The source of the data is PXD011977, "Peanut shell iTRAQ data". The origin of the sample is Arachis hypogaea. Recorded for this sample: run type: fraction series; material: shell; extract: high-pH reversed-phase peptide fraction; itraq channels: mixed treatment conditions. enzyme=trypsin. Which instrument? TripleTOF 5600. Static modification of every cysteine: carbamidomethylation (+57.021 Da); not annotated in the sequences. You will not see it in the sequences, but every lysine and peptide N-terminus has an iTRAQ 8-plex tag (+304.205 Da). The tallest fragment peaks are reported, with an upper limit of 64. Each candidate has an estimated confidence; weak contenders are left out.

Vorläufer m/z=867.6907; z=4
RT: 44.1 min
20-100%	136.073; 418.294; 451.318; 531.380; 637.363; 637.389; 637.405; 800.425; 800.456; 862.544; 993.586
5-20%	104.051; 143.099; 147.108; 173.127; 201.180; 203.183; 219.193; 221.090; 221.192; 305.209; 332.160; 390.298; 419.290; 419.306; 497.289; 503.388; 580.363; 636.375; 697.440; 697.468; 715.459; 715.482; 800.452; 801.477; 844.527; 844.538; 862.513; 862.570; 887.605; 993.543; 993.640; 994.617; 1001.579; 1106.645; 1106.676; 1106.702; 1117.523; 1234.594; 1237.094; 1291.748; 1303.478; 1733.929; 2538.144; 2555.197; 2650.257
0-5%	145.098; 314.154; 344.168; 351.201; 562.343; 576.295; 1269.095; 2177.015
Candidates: {"IIPSFMIQGGDFTHGN[Deamidated]GM[Oxidation]GGESIYGEK": 0.60, "IIPSFMIQGGDFTH[Oxidation]GN[Deamidated]GMGGESIYGEK": 0.20}
Measured neutral mass: 3466.734 Da
Annotation (first sequence):
451.318	y1
580.363	y2
637.389	y3
800.452	y4
2177.015	y18
1117.523	y19^2
418.294	b1
531.380	b2
715.459	b4
862.544	b5
993.586	b6
1106.645	b7
1291.748	b9
1234.594	b21^2
2555.197	b22
562.343	y2-H2O
697.468	b4-H2O
844.527	b5-H2O
2538.144	b22-NH3
1269.095	b22-H2O^2
2650.257	b23-H2O
390.298	a1
503.388	a2
314.154	int PSF-H2O
332.160	int PSF
104.051	M immonium
136.073	Y immonium